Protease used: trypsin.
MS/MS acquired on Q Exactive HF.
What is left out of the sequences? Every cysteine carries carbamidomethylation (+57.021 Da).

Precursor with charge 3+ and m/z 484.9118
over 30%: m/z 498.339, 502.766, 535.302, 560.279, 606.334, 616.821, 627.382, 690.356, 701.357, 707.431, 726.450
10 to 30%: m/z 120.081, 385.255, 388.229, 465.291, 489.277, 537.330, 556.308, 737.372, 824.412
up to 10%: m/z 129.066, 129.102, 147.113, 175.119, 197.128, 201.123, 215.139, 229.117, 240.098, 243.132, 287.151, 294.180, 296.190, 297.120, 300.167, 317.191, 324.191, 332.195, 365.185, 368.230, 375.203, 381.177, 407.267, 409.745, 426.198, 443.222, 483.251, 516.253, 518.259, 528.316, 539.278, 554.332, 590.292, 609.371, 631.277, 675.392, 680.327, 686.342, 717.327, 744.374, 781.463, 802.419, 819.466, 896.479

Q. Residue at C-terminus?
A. Arginine, written R.

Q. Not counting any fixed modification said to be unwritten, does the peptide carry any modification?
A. Negative.

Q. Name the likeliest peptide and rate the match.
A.
- AGAGSATLSMAFAAAR (near certain, 99%)

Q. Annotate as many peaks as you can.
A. 120.081 [immonium F]; 129.066 [b2]; 175.119 [y1]; 300.167 [y3-NH3]; 317.191 [y3]; 388.229 [y4]; 535.302 [y5]; 590.292 [y12-NH3++]; 606.334 [y6]; 737.372 [y7]; 824.412 [y8]

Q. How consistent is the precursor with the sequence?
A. theoretical_mz=484.9136; error=-3.8 ppm.